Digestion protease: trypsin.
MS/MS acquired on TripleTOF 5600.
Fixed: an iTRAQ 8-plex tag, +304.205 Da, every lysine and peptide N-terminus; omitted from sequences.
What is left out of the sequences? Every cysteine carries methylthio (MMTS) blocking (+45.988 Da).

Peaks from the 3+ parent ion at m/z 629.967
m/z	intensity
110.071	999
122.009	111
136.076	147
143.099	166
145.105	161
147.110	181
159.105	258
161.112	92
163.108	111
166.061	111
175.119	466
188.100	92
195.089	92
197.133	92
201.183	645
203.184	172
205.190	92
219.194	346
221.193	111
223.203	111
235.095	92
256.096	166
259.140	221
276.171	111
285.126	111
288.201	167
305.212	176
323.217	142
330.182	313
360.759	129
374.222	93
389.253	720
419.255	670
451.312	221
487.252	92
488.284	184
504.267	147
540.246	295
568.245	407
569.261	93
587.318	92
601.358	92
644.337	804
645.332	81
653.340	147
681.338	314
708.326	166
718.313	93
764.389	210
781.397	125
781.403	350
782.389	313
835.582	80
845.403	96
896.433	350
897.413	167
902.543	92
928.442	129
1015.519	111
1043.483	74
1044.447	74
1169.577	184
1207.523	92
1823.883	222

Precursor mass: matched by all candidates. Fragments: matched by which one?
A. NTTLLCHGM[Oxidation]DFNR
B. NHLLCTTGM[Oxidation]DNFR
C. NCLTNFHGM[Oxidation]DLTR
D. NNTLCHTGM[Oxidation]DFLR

C. b and y ions matched: 2 for A, 2 for B, 11 for C and 4 for D.

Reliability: 99%
Peaks accounted for:
* 175.119 = y(1)
* 276.171 = y(2)
* 389.253 = y(3)
* 708.326 = y(6)
* 845.403 = y(7)
* 419.255 = b(1)
* 568.245 = b(2)
* 681.338 = b(3)
* 782.389 = b(4)
* 896.433 = b(5)
* 1043.483 = b(6)
* 259.140 = y(2)-NH3
* 487.252 = y(4)-NH3
* 587.318 = y(5)-CH4SO
* 644.337 = y(6)-CH4SO
* 781.397 = y(7)-CH4SO
* 764.389 = b(4)-H2O
* 653.340 = a(3)
* 110.071 = immonium H
* 305.212 = cleaved tag